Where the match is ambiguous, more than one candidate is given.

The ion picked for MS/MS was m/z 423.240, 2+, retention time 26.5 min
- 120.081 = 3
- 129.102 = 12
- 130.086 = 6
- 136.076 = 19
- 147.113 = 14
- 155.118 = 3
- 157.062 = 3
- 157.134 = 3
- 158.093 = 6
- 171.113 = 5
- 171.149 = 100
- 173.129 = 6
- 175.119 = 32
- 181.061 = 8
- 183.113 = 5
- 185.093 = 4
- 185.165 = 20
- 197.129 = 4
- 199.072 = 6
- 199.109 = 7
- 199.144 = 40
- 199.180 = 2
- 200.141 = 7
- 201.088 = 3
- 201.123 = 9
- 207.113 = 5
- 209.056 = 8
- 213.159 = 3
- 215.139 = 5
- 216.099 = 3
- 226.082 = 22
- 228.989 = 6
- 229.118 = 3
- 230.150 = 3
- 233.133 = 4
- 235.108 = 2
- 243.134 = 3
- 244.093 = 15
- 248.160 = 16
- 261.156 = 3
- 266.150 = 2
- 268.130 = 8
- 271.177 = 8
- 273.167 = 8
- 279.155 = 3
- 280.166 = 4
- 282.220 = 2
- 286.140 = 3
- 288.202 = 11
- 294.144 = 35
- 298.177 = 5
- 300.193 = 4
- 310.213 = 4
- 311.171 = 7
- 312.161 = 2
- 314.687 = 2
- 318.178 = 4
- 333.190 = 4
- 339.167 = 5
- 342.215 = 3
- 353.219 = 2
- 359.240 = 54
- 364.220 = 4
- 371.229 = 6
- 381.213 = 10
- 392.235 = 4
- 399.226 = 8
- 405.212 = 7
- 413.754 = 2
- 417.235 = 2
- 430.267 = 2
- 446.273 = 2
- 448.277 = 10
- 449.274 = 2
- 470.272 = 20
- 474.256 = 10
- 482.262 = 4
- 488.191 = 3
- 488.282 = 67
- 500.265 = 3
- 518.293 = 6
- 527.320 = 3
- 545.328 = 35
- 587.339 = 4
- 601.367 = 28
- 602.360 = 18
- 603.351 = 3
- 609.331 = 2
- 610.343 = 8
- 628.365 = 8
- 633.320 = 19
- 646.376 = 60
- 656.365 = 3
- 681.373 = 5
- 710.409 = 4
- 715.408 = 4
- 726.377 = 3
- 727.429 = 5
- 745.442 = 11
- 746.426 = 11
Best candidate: VLDLSGNK
Chance of being right: 90%
Modifications: none
Monoisotopic mass: 844.4654 Da
Intensity explained: 10%
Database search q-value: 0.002
Ion assignments: y1-H2O 129.10, y1-NH3 130.09, y1 147.11, a2 185.17, b2 213.16, y2 261.16, a3 300.19, y3 318.18, y4 405.21, y5 518.29, y6 633.32

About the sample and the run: Experimental condition: organism: Metallosphaera javensis and Candidatus Micrarchaeota ARM-1; material: whole cells; treatment: co-culture with symbiont ARM-1. Protein digestion was performed with trypsin. Spectra were recorded on Orbitrap Exploris 480 using HCD fragmentation.